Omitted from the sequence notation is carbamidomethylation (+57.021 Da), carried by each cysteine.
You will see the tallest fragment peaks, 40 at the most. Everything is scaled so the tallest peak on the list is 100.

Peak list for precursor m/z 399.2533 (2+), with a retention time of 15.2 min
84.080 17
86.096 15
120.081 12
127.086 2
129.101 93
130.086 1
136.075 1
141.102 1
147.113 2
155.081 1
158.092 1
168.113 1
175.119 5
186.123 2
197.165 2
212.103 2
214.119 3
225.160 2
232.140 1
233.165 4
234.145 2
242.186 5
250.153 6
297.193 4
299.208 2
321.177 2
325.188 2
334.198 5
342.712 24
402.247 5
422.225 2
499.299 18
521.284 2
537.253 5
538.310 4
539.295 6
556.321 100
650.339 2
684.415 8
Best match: IKGPGLGR (confident, 99%)
Intensity explained: 61%
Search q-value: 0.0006
From protein: Small ribosomal subunit protein uS11c (rps11, P06587)
Location: 95-102
Protein's organism: Pisum sativum
Fragment matches: 84.08 [immonium K-NH3]; 86.10 [immonium L/I]; 127.09 [internal GP-CO]; 155.08 [internal GP]; 158.09 [y1-NH3]; 175.12 [y1]; 186.12 [internal KG]; 212.10 [internal GPG]; 225.16 [b2-NH3]; 232.14 [y2]; 242.19 [b2]; 250.15 [y5^2]; 299.21 [b3]; 325.19 [internal GPGL]; 334.20 [y7-NH3^2]; 342.71 [y7^2]; 402.25 [y4]; 499.30 [y5]; 539.30 [y6-NH3]; 556.32 [y6]; 684.42 [y7]

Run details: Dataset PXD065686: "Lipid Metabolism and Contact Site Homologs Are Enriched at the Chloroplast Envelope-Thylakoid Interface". Organism: Lathyrus oleraceus. Sample conditions: material: chloroplast membrane fraction; extract: sucrose gradient membrane fraction, in-gel tryptic digest. The peptides come from proteins digested with trypsin. Acquisition instrument: Orbitrap Eclipse.